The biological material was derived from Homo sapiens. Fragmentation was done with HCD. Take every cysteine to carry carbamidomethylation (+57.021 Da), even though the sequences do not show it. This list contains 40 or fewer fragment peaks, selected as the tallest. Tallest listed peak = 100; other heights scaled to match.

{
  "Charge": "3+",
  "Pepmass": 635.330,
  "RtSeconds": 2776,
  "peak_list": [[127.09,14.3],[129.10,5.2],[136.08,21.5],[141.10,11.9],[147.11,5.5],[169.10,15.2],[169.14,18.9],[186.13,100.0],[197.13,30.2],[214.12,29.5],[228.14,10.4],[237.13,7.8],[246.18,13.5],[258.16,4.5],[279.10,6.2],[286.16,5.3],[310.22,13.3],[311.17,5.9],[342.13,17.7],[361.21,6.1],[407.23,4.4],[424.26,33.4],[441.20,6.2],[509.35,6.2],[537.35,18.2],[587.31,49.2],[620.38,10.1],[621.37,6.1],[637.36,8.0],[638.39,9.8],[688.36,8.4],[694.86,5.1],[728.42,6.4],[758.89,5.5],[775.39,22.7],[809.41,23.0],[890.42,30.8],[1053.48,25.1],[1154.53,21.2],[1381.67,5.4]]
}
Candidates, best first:
  NVPVINITYDSTPEDVK	98%
Cleavages seen: 12 of 16; Source protein: Epidermal growth factor receptor kinase substrate 8 (EPS8, Q12929); Taxon: Homo sapiens; Precursor neutral mass: 1902.968 Da
Explained peaks: 129.10 -> y1-H2O+, 136.08 -> imm. Y, 147.11 -> y1+, 169.14 -> internal-VP-CO, 186.13 -> a2+, 197.13 -> internal-VP, 214.12 -> b2+, 228.14 -> internal-IN, 246.18 -> y2+, 279.10 -> internal-YD, 310.22 -> internal-PVI, 311.17 -> b3+, 342.13 -> internal-PED, 361.21 -> y3+, 424.26 -> internal-PVIN, 441.20 -> internal-PEDV, 537.35 -> internal-PVINI, 587.31 -> y5+, 638.39 -> internal-PVINIT, 688.36 -> y6+, 775.39 -> y7+, 890.42 -> y8+, 1053.48 -> y9+, 1154.53 -> y10+, 1381.67 -> y12+